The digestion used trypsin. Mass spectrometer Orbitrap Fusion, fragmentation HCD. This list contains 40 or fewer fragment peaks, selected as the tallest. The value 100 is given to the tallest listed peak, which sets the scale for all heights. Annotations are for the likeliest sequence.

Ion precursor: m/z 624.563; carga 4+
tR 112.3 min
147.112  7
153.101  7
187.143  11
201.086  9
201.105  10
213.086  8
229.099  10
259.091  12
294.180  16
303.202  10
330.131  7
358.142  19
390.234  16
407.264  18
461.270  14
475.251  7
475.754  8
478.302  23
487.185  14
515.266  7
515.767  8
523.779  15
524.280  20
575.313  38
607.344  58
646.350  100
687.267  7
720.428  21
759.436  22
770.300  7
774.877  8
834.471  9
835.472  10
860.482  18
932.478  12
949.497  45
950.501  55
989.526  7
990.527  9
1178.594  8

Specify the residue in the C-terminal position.
Lysine [K].

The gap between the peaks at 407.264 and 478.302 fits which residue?
With a residue mass of 71.037, alanine (A) matches the gap of 71.038.

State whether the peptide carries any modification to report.
No, none.

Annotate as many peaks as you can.
147.112 y1 | 201.086 AE internal | 201.105 PM-CO internal | 213.086 DP internal | 229.099 PM internal | 259.091 EE internal | 294.180 b3 | 303.202 y3 | 330.131 EEA internal | 358.142 PME internal | 390.234 y4 | 407.264 b4 | 461.270 y5 | 478.302 b5 | 487.185 PMEE internal | 575.313 y6 | 607.344 b6 | 646.350 y7 | 687.267 PMEEAE internal | 720.428 b7 | 759.436 y8 | 834.471 b8 | 860.482 y9 | 932.478 b9-NH3 | 949.497 b9 | 989.526 y10

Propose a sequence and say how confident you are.
PPVLAELNDPMEEAETIANASGVK - 99%

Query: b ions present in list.
b3, b4, b5, b6, b7, b8 and b9.

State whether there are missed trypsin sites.
None were missed.

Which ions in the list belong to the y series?
y1, y3, y4, y5, y6, y7, y8, y9 and y10.

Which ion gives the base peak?
The ion y7 gives the peak at m/z 646.350; it corresponds to the last 7 residues (ANASGVK), charge 1+.